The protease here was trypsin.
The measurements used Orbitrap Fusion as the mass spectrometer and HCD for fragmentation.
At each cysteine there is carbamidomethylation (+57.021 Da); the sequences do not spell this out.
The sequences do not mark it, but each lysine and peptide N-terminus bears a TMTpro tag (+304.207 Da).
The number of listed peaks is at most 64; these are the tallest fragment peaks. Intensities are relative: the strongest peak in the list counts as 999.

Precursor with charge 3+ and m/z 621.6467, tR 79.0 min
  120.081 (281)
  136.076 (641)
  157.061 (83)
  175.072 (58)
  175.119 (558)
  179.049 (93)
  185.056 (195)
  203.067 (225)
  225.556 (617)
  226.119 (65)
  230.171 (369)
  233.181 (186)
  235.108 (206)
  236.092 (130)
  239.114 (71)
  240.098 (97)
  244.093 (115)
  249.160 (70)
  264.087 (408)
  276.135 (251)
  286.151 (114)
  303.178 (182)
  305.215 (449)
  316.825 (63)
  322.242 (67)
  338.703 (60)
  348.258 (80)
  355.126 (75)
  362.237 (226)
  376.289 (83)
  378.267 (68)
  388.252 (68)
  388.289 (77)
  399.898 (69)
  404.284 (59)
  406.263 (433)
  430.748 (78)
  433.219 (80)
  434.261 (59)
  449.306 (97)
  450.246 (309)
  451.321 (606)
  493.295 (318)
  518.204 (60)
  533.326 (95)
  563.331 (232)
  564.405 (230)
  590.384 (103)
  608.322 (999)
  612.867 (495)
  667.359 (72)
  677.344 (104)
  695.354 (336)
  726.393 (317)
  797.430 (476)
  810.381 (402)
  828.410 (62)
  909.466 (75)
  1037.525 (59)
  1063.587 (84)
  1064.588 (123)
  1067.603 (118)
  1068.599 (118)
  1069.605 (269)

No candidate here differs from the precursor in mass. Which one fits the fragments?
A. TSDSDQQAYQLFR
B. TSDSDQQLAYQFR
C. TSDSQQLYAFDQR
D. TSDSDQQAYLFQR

D, which is TSDSDQQAYLFQR. Ion matches (b and y): 9 for A, 8 for B, 6 for C and 11 for D.

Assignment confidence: almost certain
Marked peaks: 175.119 y1; 303.178 y2; 450.246 y3; 563.331 y4; 726.393 y5; 797.430 y6; 406.263 b1; 493.295 b2; 608.322 b3; 695.354 b4; 810.381 b5; 286.151 y2-NH3; 433.219 y3-NH3; 677.344 b4-H2O; 378.267 a1; 667.359 a4; 175.072 SD-CO internal; 185.056 SD-H2O internal; 203.067 SD internal; 235.108 AY internal; 244.093 DQ internal; 276.135 FQ internal; 120.081 immonium F; 136.076 immonium Y; 305.215 tag ion